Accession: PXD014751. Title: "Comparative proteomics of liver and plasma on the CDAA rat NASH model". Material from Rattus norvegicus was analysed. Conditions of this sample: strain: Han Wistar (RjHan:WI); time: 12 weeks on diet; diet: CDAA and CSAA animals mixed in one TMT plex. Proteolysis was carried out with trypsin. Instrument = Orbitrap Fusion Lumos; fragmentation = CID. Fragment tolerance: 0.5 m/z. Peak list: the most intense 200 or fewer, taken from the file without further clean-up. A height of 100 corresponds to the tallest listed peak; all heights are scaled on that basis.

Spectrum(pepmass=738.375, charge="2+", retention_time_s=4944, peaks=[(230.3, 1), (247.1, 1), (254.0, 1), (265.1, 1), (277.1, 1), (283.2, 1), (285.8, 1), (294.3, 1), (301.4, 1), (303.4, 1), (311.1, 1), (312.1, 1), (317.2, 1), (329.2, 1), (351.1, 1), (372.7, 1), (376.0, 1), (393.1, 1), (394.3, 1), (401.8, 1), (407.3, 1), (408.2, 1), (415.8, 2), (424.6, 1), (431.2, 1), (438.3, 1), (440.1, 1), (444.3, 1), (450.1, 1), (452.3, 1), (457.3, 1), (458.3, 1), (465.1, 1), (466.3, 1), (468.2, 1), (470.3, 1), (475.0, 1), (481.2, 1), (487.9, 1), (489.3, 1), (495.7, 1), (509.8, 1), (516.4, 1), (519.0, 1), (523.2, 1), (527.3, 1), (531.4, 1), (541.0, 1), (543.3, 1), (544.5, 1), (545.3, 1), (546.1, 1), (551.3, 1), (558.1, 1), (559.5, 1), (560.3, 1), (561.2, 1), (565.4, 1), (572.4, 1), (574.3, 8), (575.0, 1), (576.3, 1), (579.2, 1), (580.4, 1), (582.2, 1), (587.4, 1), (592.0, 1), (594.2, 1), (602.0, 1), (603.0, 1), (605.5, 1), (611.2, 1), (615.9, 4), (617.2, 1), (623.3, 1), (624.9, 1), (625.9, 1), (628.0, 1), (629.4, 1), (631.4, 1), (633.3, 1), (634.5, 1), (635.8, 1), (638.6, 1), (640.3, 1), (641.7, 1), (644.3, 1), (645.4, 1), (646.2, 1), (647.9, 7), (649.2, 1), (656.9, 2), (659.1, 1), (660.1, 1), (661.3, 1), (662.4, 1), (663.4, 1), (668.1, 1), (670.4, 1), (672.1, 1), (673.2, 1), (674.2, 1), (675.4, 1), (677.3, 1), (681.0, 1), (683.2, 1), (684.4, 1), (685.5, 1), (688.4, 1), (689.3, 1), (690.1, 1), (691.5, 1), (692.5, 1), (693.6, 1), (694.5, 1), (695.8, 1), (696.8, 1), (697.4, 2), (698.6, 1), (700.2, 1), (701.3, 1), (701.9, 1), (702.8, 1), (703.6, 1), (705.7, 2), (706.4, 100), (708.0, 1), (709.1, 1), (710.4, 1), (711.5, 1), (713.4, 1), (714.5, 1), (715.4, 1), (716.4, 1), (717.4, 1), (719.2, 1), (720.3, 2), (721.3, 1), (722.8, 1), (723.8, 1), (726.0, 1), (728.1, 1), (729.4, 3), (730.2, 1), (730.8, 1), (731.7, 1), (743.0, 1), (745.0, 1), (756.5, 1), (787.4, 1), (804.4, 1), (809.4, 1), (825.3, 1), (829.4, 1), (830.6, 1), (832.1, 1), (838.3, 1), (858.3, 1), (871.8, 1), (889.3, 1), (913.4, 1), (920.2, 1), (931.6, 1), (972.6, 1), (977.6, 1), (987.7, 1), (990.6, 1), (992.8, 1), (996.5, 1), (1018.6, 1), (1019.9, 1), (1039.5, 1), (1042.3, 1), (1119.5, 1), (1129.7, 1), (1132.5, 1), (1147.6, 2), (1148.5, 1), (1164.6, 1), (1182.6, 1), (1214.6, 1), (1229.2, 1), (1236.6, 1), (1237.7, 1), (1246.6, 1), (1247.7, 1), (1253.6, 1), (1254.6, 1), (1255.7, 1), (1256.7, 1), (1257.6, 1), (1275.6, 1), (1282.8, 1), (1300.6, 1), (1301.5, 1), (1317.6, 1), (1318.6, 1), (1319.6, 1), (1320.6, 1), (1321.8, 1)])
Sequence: (tmt)-K(tmt)GGETSEM(ox)Y, probability 0.85; alternatively anything else, probability 0.15
Monoisotopic mass: 1474.7379 Da | Matched intensity: 10% | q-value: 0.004 | Stretches of unproven order: K1-E7
Ion assignments: 574.3: b7++ | 647.9: b8++ | 729.4: precursor-H2O++